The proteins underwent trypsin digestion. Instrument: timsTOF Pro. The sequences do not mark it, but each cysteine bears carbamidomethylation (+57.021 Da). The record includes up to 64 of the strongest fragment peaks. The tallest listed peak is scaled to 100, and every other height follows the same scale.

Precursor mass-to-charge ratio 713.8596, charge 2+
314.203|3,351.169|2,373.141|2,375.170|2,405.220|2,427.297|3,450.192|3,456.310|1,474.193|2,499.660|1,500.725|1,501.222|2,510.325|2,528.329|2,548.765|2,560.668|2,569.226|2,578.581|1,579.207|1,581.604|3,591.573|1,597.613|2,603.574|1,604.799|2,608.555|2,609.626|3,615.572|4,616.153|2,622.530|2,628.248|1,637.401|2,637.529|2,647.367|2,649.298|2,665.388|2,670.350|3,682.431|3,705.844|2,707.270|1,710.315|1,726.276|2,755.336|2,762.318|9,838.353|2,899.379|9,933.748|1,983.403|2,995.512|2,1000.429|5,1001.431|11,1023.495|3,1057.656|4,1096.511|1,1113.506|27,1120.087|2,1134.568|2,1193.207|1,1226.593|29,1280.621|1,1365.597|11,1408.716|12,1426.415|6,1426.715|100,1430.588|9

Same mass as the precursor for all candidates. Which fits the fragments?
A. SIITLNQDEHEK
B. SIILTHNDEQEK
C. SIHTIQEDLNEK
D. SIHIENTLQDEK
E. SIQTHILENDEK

The answer is B, SIILTHNDEQEK. The counts of b and y ions that match are 8 for A, 14 for B, 3 for C, 3 for D and 3 for E.

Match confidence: 99%
Fragment annotation:
* 314.203 = b(3)
* 427.297 = b(4)
* 450.192 = y(7) 2+
* 500.725 = y(8) 2+
* 510.325 = b(5)-H2O
* 528.329 = b(5)
* 604.799 = y(10)-H2O 2+
* 637.401 = a(6)
* 665.388 = b(6)
* 670.350 = y(11) 2+
* 762.318 = y(6)
* 899.379 = y(7)
* 983.403 = y(8)-NH3
* 995.512 = a(9)
* 1000.429 = y(8)
* 1023.495 = b(9)
* 1096.511 = y(9)-NH3
* 1113.506 = y(9)
* 1226.593 = y(10)
* 1280.621 = b(11)